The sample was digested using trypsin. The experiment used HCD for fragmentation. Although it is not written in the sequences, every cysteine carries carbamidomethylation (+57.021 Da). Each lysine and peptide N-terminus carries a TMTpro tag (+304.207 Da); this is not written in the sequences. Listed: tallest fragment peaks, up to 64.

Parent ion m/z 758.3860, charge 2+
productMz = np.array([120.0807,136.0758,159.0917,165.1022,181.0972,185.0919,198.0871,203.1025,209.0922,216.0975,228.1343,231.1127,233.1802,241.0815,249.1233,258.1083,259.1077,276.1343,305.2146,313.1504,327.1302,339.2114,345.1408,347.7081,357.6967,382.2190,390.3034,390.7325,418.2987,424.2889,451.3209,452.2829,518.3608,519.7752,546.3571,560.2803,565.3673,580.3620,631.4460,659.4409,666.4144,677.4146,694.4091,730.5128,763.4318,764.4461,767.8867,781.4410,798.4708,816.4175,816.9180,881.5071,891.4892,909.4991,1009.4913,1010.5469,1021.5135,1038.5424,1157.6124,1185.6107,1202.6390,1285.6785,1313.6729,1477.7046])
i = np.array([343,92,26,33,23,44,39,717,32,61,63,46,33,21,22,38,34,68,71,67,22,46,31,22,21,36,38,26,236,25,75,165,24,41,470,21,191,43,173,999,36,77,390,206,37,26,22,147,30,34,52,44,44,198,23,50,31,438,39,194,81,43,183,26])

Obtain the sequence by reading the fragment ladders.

Precursor m/z = 758.3860, charge = 2+, neutral mass = 1514.757 Da.

b series, reading in from the N-terminus, initial value a proton (1.007):
b1 452.2829: +451.2756 = F with the terminal +304.21
b2 565.3673: +113.0844 = L/I
b3 694.4091: +129.0418 = E
b4 781.4410: +87.0319 = S
b5 909.4991: +128.0581 = Q
b6 1038.5424: +129.0433 = E
b7 1185.6107: +147.0683 = F
b8 1313.6729: +128.0622 = Q
From the last b ion to the whole peptide (MH+, less water): 184.08 = a gap, perhaps P + S

These singly charged ions give only part of the sequence: FLESQEFQ(184.08 Da). L stands for leucine or isoleucine, which have the same mass.

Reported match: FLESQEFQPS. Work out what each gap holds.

PS weighs 184.085, for the gap of 184.08.
Calculated mass 1514.758 Da; observed 1514.757 Da.

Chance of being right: 99%
Annotated peaks: imm F = 120.0807 | y2-H2O = 185.0919 | internal-SQ-H2O = 198.0871 | y2 = 203.1025 | internal-SQ = 216.0975 | internal-QE = 258.1083 | internal-FQ = 276.1343 | tag ion = 305.2146 | y3-H2O = 313.1504 | internal-ESQ-H2O = 327.1302 | internal-ESQ = 345.1408 | a1 = 424.2889 | b1 = 452.2829 | b2 = 565.3673 | a3 = 666.4144 | b3 = 694.4091 | b4-H2O = 763.4318 | b4 = 781.4410 | a5 = 881.5071 | b5-H2O = 891.4892 | b5 = 909.4991 | a6 = 1010.5469 | b6-NH3 = 1021.5135 | b6 = 1038.5424 | a7 = 1157.6124 | b7 = 1185.6107 | a8 = 1285.6785 | b8 = 1313.6729